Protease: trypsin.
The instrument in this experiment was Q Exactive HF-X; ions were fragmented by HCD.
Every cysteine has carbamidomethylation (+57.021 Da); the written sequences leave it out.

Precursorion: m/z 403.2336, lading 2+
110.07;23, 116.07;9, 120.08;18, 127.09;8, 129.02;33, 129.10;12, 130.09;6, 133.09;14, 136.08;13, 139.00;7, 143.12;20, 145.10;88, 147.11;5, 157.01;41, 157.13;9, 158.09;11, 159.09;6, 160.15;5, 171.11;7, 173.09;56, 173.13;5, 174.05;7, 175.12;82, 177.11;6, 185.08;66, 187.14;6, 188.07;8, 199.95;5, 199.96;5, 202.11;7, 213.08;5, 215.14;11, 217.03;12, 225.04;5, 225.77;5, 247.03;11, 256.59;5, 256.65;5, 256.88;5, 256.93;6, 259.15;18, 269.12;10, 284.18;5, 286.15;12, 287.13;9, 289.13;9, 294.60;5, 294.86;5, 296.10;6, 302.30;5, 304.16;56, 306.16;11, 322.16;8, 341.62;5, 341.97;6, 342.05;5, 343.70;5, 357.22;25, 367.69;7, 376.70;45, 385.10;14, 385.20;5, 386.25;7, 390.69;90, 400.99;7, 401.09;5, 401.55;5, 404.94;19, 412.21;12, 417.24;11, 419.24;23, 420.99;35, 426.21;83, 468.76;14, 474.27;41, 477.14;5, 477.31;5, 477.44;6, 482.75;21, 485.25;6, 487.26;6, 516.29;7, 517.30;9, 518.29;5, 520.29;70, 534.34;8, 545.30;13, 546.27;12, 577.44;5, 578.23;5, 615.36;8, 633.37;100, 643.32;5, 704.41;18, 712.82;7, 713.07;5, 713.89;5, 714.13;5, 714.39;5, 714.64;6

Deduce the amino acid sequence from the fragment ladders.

The precursor at m/z 403.2336 with charge 2+ has a neutral mass of 804.453 Da.

y ladder, starting at 19.018 for water plus a proton, read from the C-terminus:
y1 175.12: +156.10 = R
y2 306.16: +131.04 = M
y3 419.24: +113.08 = L/I
y4 520.29: +101.05 = T
y5 633.37: +113.08 = L/I
y6 704.41: +71.04 = A
From the final y ion to the whole peptide (MH+): 101.05 = T

Answer: the peptide is TALTLMR, with calculated mass 804.453 Da. The masses do not tell L from I, so that choice is not read from the ladders.

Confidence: confident, 99%
Assignments: 175.12: y1 +R | 306.16: y2 +M | 419.24: y3 +L | 520.29: y4 +T | 633.37: y5 +L | 704.41: y6 +A | 173.09: b2 +TA | 158.09: y1-NH3 | 289.13: y2-NH3 | 615.36: y5-H2O | 343.70: y6-H2O++ | 145.10: a2